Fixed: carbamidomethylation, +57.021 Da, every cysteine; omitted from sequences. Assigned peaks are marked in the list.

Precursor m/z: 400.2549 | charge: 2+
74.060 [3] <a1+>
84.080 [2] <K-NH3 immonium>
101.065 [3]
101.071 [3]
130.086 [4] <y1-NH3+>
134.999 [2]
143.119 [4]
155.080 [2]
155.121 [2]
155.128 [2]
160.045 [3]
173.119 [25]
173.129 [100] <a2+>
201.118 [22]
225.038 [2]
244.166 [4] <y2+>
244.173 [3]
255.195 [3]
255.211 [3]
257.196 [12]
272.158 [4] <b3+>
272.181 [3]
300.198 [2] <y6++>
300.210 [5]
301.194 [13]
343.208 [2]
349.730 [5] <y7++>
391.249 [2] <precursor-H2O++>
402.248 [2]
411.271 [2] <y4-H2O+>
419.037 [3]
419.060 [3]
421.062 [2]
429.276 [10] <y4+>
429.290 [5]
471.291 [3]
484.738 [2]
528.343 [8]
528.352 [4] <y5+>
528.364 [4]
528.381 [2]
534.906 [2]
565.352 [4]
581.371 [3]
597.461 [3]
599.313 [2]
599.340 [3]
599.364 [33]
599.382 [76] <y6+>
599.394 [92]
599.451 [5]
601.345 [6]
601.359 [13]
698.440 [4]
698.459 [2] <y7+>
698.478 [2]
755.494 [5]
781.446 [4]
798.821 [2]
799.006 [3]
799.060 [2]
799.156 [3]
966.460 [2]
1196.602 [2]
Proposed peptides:
1. TVAVKGPK: 0.99
PTMs: none
Theoretical neutral mass: 798.4963 Da
Precursor error: -1.4 ppm
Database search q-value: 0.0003
Source protein: Large ribosomal subunit protein uL6 (rplF, A0ABM9GR88)
Species: Streptomyces globisporus
Order taken from the database: K5-G6, P7-K8

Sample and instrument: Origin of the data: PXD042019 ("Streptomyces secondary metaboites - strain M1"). The sample under study is from Streptomyces globisporus. Sample details: strain: M1 (rhizosphere isolate); material: mycelium (intracellular proteins); time: 3 days; extract: tryptic/Lys-C peptides of TCA-precipitated protein. The protein sample was treated with trypsin for digestion. Acquired on TripleTOF 5600.